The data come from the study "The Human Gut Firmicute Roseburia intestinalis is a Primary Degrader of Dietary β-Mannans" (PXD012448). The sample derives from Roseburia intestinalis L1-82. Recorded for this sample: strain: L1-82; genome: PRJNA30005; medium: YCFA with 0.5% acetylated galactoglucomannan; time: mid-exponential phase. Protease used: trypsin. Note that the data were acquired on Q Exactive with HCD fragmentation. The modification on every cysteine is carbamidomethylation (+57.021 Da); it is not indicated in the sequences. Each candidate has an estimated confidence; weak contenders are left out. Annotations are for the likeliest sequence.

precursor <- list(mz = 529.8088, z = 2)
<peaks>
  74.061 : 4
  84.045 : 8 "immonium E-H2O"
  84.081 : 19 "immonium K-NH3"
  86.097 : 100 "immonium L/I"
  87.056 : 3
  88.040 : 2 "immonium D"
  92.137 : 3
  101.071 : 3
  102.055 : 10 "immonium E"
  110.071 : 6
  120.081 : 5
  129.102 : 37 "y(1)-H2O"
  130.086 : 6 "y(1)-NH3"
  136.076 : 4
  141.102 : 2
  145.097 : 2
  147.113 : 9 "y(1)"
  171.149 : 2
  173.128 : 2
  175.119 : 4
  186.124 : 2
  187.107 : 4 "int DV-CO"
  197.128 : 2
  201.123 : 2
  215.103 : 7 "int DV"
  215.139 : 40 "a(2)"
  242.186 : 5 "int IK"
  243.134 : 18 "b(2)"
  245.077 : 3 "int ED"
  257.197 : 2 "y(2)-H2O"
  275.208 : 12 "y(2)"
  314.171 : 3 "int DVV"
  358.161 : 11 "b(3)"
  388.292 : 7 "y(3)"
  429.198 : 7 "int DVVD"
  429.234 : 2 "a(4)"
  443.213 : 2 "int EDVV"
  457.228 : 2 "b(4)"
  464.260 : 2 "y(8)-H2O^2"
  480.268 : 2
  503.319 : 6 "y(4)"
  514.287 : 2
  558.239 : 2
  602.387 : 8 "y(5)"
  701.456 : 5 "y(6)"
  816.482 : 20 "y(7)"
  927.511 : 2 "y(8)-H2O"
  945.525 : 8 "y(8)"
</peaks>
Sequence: LEDVVDIKK
Posterior probability: 0.99
Error: +1.1 ppm
From protein: Acetolactate synthase small subunit (ilvN, C7GFH2)
Protein positions: 68-76
Taxon: Roseburia intestinalis
Observed mass: 1057.603 Da
Stretches of unproven order: none